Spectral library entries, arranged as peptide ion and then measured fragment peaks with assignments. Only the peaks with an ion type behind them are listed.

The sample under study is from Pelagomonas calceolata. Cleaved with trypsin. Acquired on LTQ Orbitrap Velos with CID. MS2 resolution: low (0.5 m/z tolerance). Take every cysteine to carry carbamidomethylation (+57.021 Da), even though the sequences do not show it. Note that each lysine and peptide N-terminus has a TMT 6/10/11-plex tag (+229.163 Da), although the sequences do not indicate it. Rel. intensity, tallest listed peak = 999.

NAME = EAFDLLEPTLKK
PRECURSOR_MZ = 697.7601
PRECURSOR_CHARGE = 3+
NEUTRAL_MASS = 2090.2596
MZ | I(rel) | Ion
:--- | :--- | :---
523.0 | 999 | y5++
1047.6 | 215 | b7+
805.5 | 153 | b5+
1044.8 | 132 | y5+
578.5 | 127 | y6-H2O++ or y11+++
867.4 | 118 | y11++
1048.6 | 118 | b7+ isotope
918.5 | 101 | b6+
376.2 | 95 | y1+
643.8 | 87 | y7++
587.4 | 81 | y6++
577.4 | 71 | b3+
806.4 | 71 | b5+ isotope
1045.8 | 71 | y5+ isotope
733.5 | 70 | y2+
430.2 | 68 | b2+
359.2 | 63 | b1+
635.1 | 61 | y7-H2O++
831.7 | 61 | y10++
758.3 | 53 | y9++
919.7 | 49 | b6+ isotope
Assignment confidence: 0.99

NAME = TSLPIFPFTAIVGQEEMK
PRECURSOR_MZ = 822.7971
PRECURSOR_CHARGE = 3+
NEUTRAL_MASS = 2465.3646
MZ | I(rel) | Ion
:--- | :--- | :---
644.0 | 999 | b10-H2O++
709.7 | 732 | b11++
950.6 | 530 | y6+
759.3 | 416 | b12++
888.6 | 343 | b6+
636.4 | 271 | y3+
653.2 | 251 | b10++
951.5 | 217 | y6+ isotope
916.0 | 205 | b15++
507.4 | 171 | y2+
376.3 | 165 | y1+
765.4 | 155 | y4+
531.4 | 147 | b3+
893.5 | 146 | y5+
608.6 | 141 | b9-H2O++ or y9-H2O++
889.6 | 139 | b6+ isotope
1049.6 | 122 | y7+
741.5 | 97 | b5+
787.8 | 96 | b13++
1046.3 | 90 | b17++
933.5 | 70 | y6-NH3+
932.5 | 70 | y6-H2O+
637.4 | 69 | y3+ isotope
618.4 | 63 | y3-H2O+
1050.6 | 62 | y7+ isotope
766.4 | 59 | y4+ isotope
1304.8 | 58 | b10+
1516.9 | 57 | b12+
894.5 | 49 | y5+ isotope
1417.8 | 48 | b11+
1418.9 | 48 | b11+ isotope
Assignment confidence: 0.99

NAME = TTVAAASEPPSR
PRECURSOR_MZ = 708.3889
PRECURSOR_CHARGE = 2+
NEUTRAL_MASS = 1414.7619
MZ | I(rel) | Ion
:--- | :--- | :---
456.3 | 999 | y4+
960.6 | 441 | b8+
942.6 | 290 | b8-H2O+
457.3 | 230 | y4+ isotope
961.6 | 205 | b8+ isotope
744.5 | 187 | b6+
602.4 | 165 | b4+
673.4 | 161 | b5+
885.5 | 158 | y9+
439.3 | 155 | y4-NH3+
531.4 | 123 | b3+
831.5 | 110 | b7+
814.5 | 108 | y8+
432.3 | 106 | b2+
943.6 | 101 | b8-H2O+ isotope
438.2 | 100 | y4-H2O+
1085.6 | 88 | y11+
984.6 | 67 | y10+
743.4 | 65 | y7+
674.5 | 65 | b5+ isotope
886.5 | 61 | y9+ isotope
832.6 | 54 | b7+ isotope
932.6 | 52 | a8+
672.3 | 48 | y6+
503.4 | 46 | a3+
1086.7 | 46 | y11+ isotope
815.5 | 46 | y8+ isotope
813.5 | 45 | b7-H2O+
603.4 | 44 | b4+ isotope
331.2 | 42 | b1+
Assignment confidence: 0.99

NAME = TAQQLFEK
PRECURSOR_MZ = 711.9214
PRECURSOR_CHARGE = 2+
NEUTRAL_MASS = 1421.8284
MZ | I(rel) | Ion
:--- | :--- | :---
376.2 | 999 | y1+
652.4 | 963 | y3+
658.4 | 773 | b4+
765.6 | 686 | y4+
771.5 | 654 | b5+
530.4 | 535 | b3+
505.3 | 509 | y2+
1092.7 | 475 | y7+
893.5 | 445 | y5+
1047.5 | 431 | b7+
402.2 | 405 | b2+
659.4 | 364 | b4+ isotope
653.5 | 361 | y3+ isotope
1048.6 | 340 | b7+ isotope
918.5 | 328 | b6+
331.2 | 304 | b1+
502.3 | 293 | a3+
1021.6 | 263 | y6+
772.5 | 247 | b5+ isotope
630.4 | 233 | a4+
Assignment confidence: 0.99

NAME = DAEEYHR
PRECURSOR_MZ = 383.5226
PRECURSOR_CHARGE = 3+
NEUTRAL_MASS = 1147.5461
MZ | I(rel) | Ion
:--- | :--- | :---
312.2 | 999 | y2+
475.3 | 968 | y3+
545.3 | 961 | b3+
416.3 | 919 | b2+
238.1 | 651 | y3++
674.4 | 634 | b4+
345.2 | 460 | b1+
175.1 | 440 | y1+
604.3 | 332 | y4+
136.0 | 302 | immonium Y
358.2 | 290 | y5-H2O++
476.2 | 290 | y3+ isotope
417.2 | 218 | b2+ isotope
156.6 | 215 | y2++
546.3 | 199 | b3+ isotope
402.8 | 174 | y6++
675.4 | 144 | b4+ isotope
586.3 | 132 | y4-H2O+
487.8 | 125 | b6++
302.6 | 117 | y4++
605.4 | 98 | y4+ isotope
388.3 | 98 | a2+
837.4 | 93 | b5+
Assignment confidence: 0.99